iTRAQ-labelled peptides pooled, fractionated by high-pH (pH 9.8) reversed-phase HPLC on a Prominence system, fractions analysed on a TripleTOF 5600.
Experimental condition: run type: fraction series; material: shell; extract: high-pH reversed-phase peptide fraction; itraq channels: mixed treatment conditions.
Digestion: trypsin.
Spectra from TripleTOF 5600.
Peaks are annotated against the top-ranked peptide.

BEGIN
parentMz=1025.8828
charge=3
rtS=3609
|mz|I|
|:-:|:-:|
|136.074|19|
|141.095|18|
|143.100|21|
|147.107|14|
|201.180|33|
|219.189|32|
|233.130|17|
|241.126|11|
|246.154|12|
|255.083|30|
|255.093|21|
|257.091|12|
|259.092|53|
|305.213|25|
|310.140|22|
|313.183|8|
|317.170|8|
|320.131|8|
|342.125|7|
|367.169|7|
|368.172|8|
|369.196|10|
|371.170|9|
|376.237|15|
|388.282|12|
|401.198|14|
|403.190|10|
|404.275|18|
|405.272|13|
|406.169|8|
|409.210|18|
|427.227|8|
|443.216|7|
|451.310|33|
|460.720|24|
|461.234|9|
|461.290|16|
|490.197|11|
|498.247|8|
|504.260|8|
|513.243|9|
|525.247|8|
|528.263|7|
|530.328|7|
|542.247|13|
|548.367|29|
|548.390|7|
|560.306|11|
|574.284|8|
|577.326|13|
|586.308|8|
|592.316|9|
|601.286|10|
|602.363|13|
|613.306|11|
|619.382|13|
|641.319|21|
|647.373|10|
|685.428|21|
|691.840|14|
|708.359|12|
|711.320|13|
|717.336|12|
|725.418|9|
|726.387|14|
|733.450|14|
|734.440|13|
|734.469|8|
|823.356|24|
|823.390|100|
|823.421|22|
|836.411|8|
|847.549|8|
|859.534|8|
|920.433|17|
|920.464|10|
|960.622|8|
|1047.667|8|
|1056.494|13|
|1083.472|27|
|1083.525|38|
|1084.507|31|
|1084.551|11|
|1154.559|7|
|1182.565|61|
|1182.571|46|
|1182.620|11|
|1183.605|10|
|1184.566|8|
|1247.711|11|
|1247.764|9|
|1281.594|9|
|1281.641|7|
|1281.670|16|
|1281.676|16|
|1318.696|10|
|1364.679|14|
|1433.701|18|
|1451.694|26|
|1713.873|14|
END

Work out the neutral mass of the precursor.
3074.627 Da [(m/z − 1.00728) × 3].

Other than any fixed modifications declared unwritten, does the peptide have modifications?
Yes, the following: an iTRAQ 8-plex tag on the N-terminus and an iTRAQ 8-plex tag on K21.

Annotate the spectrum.
548.367 = y(2)+, 734.440 = y(3)+, 847.549 = y(4)+, 960.622 = y(5)+, 577.326 = b(3)+, 708.359 = b(4)+, 823.390 = b(5)+, 920.433 = b(6)+, 1083.525 = b(7)+, 1182.571 = b(8)+, 1281.641 = b(9)+, 1713.873 = b(13)+, 560.306 = b(3)-NH3+, 1364.679 = b(10)-H2O+, 1451.694 = b(11)-H2O+, 136.074 = imm. Y, 305.213 = whole tag

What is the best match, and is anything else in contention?
(itraq8)-ASNMDPYVVTSMIAETTILWK(itraq8)P [0.99]

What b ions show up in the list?
b3, b4, b5, b6, b7, b8, b9 and b13.

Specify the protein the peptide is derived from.
Glutamine synthetase (Ahy_B03g062970, A0A444ZW26), residues 351 to 372 (shared; other genes: 1).

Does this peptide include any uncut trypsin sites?
It has none.

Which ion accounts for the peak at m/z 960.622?
m/z 960.622 is labelled y(5)+, which refers to the last 5 residues (ILWKP), charge 1+.